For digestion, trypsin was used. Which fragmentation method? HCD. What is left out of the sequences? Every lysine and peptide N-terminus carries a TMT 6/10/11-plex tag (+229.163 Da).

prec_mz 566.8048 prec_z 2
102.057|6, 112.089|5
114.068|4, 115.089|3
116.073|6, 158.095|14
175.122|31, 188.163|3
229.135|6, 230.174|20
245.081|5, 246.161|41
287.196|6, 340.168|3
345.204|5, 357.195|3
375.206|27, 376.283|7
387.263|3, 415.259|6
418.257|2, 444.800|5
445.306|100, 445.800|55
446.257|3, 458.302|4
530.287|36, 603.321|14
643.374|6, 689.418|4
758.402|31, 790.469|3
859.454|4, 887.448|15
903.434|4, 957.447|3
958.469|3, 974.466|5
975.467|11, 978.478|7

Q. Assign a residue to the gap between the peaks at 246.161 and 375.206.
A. The gap equals 129.045 and corresponds to glutamate (E), which has a residue mass of 129.043.

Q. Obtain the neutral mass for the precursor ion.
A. Taking the proton mass 1.00728 off the m/z and then multiplying by 2 gives 1131.595 Da.

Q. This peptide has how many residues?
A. The peptide is 8 residues long.

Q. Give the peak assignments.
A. y2 246.161 | b3 530.287 | b5 758.402 | y1 175.122 | y3 375.206 | intact tag 230.174 | b6 887.448 | y5 603.321 | y1-NH3 158.095 | imm(E) 102.057 | b1 287.196 | b4 643.374 | y2-NH3 229.135 | b2 415.259 | imm(R-NH3) 112.089 | DE internal 245.081 | a6 859.454 | a2 387.263 | y3-H2O 357.195

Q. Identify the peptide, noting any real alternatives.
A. {"GQDLDEAR": "90%"}

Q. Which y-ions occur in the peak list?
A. y1, y2, y3 and y5.

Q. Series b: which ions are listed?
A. b1, b2, b3, b4, b5 and b6.